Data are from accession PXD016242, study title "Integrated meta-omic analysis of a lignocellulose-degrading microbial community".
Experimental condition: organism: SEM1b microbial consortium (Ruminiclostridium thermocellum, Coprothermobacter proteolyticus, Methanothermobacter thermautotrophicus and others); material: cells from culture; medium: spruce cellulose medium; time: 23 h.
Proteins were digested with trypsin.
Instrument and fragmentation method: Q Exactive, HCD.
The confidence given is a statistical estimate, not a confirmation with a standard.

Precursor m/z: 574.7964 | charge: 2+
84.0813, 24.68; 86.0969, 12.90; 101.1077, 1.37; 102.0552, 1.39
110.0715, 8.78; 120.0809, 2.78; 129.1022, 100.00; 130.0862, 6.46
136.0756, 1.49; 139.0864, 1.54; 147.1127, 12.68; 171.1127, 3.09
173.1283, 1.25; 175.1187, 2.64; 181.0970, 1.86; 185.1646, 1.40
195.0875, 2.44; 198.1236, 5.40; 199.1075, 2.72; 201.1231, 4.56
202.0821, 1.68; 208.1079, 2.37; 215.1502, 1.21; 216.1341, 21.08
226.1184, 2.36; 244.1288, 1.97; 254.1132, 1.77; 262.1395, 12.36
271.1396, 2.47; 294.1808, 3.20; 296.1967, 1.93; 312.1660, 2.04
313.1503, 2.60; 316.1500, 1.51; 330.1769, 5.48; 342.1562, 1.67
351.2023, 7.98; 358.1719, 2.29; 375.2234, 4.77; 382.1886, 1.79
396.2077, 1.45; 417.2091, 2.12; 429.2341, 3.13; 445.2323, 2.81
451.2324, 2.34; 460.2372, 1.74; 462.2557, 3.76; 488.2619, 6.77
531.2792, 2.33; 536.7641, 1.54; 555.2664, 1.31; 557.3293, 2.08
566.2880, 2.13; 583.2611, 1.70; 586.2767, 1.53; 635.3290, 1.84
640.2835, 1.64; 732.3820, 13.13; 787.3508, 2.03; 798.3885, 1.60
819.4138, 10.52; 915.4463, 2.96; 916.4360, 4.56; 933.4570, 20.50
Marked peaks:
mz,ion
147.1127,y1
294.1808,y2
351.2023,y3
488.2619,y4
635.3290,y5
732.3820,y6
819.4138,y7
933.4570,y8
531.2792,y9^2
216.1341,b2
330.1769,b3
417.2091,b4
798.3885,b7
129.1022,y1-H2O
130.0862,y1-NH3
915.4463,y8-H2O
916.4360,y8-NH3
198.1236,b2-H2O
199.1075,b2-NH3
312.1660,b3-H2O
313.1503,b3-NH3
566.2880,parent-NH3^2
342.1562,int. FHG
382.1886,int. PFH
586.2767,int. PFHGF
84.0813,imm K-NH3
101.1077,imm K
110.0715,imm H
120.0809,imm F
Top candidate: SKNSPFHGFK
Probability: 99%
Monoisotopic mass: 1147.5774 Da | Share of listed intensity explained: 74% | Protein's organism: Acetivibrio thermocellus | Order not shown by the fragments: none